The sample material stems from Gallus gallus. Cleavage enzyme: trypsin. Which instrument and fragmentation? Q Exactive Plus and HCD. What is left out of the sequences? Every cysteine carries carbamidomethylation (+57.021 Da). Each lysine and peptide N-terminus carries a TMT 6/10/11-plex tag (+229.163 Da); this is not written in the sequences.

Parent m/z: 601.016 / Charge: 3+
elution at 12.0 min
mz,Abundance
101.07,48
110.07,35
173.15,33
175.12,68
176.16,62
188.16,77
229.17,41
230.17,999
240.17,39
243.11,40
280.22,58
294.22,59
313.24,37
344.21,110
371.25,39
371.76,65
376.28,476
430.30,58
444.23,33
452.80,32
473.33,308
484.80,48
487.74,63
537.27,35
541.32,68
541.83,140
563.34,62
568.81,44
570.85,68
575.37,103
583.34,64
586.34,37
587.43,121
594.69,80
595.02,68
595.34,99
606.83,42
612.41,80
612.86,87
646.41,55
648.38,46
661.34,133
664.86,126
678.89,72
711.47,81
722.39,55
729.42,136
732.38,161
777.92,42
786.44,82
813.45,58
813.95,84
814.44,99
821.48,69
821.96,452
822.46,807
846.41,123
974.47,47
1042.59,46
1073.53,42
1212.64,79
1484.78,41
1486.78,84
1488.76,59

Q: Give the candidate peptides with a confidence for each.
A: NTSEANQVVRPK
P(correct): 99%
Competing matches: nothing close

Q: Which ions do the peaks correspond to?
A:
* 101.07 = imm. Q
* 230.17 = whole tag
* 344.21 = b1
* 376.28 = y1
* 473.33 = y2
* 570.85 = y8(2+)
* 595.34 = p-NH3(3+)
* 612.41 = y3-NH3
* 661.34 = b4
* 664.86 = b10(2+)
* 678.89 = y10(2+)
* 711.47 = y4-NH3
* 729.42 = y11(2+)
* 732.38 = b5
* 846.41 = b6
* 974.47 = b7

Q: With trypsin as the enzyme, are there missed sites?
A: Missed cleavages: none.

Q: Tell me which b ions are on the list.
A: b1, b4, b5, b6, b7 and b10.

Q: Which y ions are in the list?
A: y1, y2, y8, y10 and y11.